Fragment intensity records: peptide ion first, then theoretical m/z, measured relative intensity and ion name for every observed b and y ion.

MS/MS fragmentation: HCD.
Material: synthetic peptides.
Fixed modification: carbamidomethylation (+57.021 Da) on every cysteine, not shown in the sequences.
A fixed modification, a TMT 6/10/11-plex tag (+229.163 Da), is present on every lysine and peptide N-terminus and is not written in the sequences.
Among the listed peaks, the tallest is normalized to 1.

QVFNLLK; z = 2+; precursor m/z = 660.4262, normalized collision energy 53
```
358.229, 1.00 [b1]
376.276, 0.21 [y1]
457.297, 0.28 [b2]
489.360, 0.09 [y2]
602.444, 0.02 [y3]
604.366, 0.11 [b3]
716.487, 0.01 [y4]
718.409, 0.13 [b4]
```

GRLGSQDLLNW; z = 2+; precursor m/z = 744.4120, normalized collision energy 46
```
205.097, 0.06 [y1]
287.192, 0.03 [b1]
319.140, 0.01 [y2]
350.719, 0.03 [b5^2]
414.748, 0.07 [b6^2]
443.293, 0.04 [b2]
472.262, 1.00 [b7^2]
528.804, 0.04 [b8^2]
556.377, 0.01 [b3]
585.346, 0.01 [b9^2]
613.398, 0.02 [b4]
642.367, 0.02 [b10^2]
700.430, 0.07 [b5]
788.394, 0.07 [y6]
828.489, 0.07 [b6]
943.516, 0.51 [b7]
1056.600, 0.03 [b8]
1283.727, 0.01 [b10]
```

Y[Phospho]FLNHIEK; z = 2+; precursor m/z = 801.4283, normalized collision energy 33
```
376.276, 1.00 [y1]
473.200, 0.45 [b1]
492.731, 0.08 [b5^2]
505.318, 0.70 [y2]
565.332, 0.05 [y7^2]
613.794, 0.04 [b7^2]
618.402, 0.43 [y3]
620.268, 0.28 [b2]
733.352, 0.26 [b3]
755.461, 0.44 [y4]
847.395, 0.45 [b4]
869.504, 0.31 [y5]
982.588, 0.17 [y6]
984.454, 0.43 [b5]
1097.538, 0.21 [b6]
1129.657, 0.22 [y7]
1226.581, 0.27 [b7]
```

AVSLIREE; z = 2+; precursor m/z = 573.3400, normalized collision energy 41
```
148.060, 0.07 [y1]
277.103, 0.04 [y2]
301.207, 0.45 [b1]
400.276, 0.28 [b2]
433.204, 0.09 [y3]
435.292, 0.16 [b6^2]
487.308, 0.97 [b3]
499.813, 0.03 [b7^2]
546.288, 0.06 [y4]
600.392, 1.00 [b4]
659.372, 0.09 [y5]
713.476, 0.33 [b5]
746.404, 0.21 [y6]
845.473, 0.24 [y7]
```

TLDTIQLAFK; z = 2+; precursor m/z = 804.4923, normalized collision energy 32
```
331.218, 0.29 [b1]
376.276, 0.46 [y1]
444.302, 0.20 [b2]
523.344, 0.52 [y2]
559.329, 1.00 [b3]
594.381, 0.50 [y3]
660.377, 0.32 [b4]
707.465, 0.34 [y4]
773.461, 0.40 [b5]
835.524, 0.40 [y5]
901.519, 0.48 [b6]
948.608, 0.19 [y6]
1014.603, 0.36 [b7]
1049.656, 0.59 [y7]
1085.640, 0.36 [b8]
1164.683, 0.26 [y8]
1232.709, 0.16 [b9]
1277.767, 0.18 [y9]
```

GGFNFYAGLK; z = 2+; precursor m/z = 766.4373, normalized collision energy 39
```
287.192, 0.23 [b1]
344.213, 0.33 [b2]
376.276, 1.00 [y1]
489.360, 0.23 [y2]
491.282, 0.36 [b3]
546.381, 0.80 [y3]
605.324, 0.78 [b4]
617.418, 0.64 [y4]
623.345, 0.02 [y9^2]
752.393, 0.65 [b5]
780.482, 0.40 [y5]
915.456, 0.51 [b6]
927.550, 0.21 [y6]
986.493, 0.30 [b7]
1041.593, 0.13 [y7]
1043.515, 0.34 [b8]
1156.599, 0.16 [b9]
```

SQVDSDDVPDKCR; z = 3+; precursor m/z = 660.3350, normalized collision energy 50
```
175.119, 0.54 [y1]
317.202, 0.61 [b1]
335.150, 0.13 [y2]
346.707, 0.27 [y3^2]
404.221, 0.02 [y4^2]
445.261, 1.00 [b2]
452.747, 0.16 [y5^2]
502.281, 0.12 [y6^2]
544.329, 0.25 [b3]
559.795, 0.01 [y7^2]
659.356, 0.52 [b4]
692.407, 0.24 [y3]
746.388, 0.08 [b5]
807.434, 0.05 [y4]
861.415, 0.23 [b6]
904.487, 0.22 [y5]
976.442, 0.35 [b7]
1003.556, 0.09 [y6]
1075.510, 0.02 [b8]
1118.583, 0.03 [y7]
1320.641, 0.02 [y9]
```

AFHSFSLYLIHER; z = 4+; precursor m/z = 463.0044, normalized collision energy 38
```
175.119, 0.71 [y1]
221.114, 0.40 [y3^2]
277.656, 0.11 [y4^2]
293.171, 0.35 [b3^2]
301.207, 0.48 [b1]
304.162, 0.27 [y2]
334.198, 0.05 [y5^2]
336.687, 0.47 [b4^2]
410.221, 0.21 [b5^2]
441.220, 1.00 [y3]
448.276, 0.81 [b2]
453.737, 0.81 [b6^2]
510.279, 0.24 [b7^2]
554.305, 0.66 [y4]
585.335, 0.19 [b3]
667.389, 0.32 [y5]
830.452, 0.24 [y6]
1030.568, 0.06 [y8]
```

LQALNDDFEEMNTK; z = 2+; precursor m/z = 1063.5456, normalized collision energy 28
```
343.254, 0.80 [b1]
376.276, 0.62 [y1]
471.313, 0.86 [b2]
477.323, 0.40 [y2]
542.350, 0.64 [b3]
591.366, 0.37 [y3]
655.434, 0.64 [b4]
722.407, 0.42 [y4]
769.477, 0.26 [b5]
851.449, 0.35 [y5]
884.504, 0.93 [b6]
892.422, 0.08 [y13^2]
980.492, 0.16 [y6]
999.531, 1.00 [b7]
1127.560, 0.69 [y7]
1146.599, 0.12 [b8]
1242.587, 0.42 [y8]
1275.642, 0.14 [b9]
1357.614, 0.11 [y9]
1404.684, 0.14 [b10]
1471.657, 0.20 [y10]
1535.725, 0.08 [b11]
1584.741, 0.14 [y11]
1655.778, 0.10 [y12]
1783.837, 0.06 [y13]
```

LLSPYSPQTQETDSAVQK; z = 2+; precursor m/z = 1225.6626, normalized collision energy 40
```
343.254, 1.00 [b1]
376.276, 0.44 [y1]
456.338, 0.71 [b2]
504.334, 0.36 [y2]
543.370, 0.66 [b3]
603.403, 0.21 [y3]
640.423, 0.03 [b4]
674.440, 0.12 [y4]
761.472, 0.34 [y5]
803.486, 0.21 [b5]
876.499, 0.09 [y6]
890.518, 0.25 [b6]
977.547, 0.14 [y7]
1106.589, 0.09 [y8]
1115.630, 0.07 [b8]
1234.648, 0.04 [y9]
1335.695, 0.09 [y10]
1560.807, 0.08 [y12]
```

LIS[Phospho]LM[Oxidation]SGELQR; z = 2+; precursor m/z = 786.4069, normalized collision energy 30
```
175.119, 0.54 [y1]
303.178, 0.05 [y2]
343.254, 1.00 [b1]
416.262, 0.33 [y3]
456.338, 0.55 [b2]
602.326, 0.13 [y5]
623.337, 0.05 [b3]
689.358, 0.27 [y6]
736.421, 0.10 [b4]
836.393, 0.12 [y7]
883.456, 0.06 [b5]
949.477, 0.23 [y8]
1116.475, 0.08 [y9]
1156.552, 0.10 [b8]
```

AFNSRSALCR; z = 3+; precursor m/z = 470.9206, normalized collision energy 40
```
168.078, 0.02 [y2^2]
175.119, 1.00 [y1]
301.207, 0.27 [b1]
335.150, 0.11 [y2]
403.230, 0.11 [b5^2]
425.222, 0.03 [y7^2]
446.746, 0.08 [b6^2]
448.234, 0.08 [y3]
448.276, 0.19 [b2]
482.264, 0.21 [b7^2]
519.271, 0.20 [y4]
538.806, 0.10 [b8^2]
555.777, 0.05 [y9^2]
562.319, 0.20 [b3]
606.303, 0.44 [y5]
618.821, 0.08 [b9^2]
649.351, 0.13 [b4]
892.484, 0.04 [b6]
963.521, 0.02 [b7]
```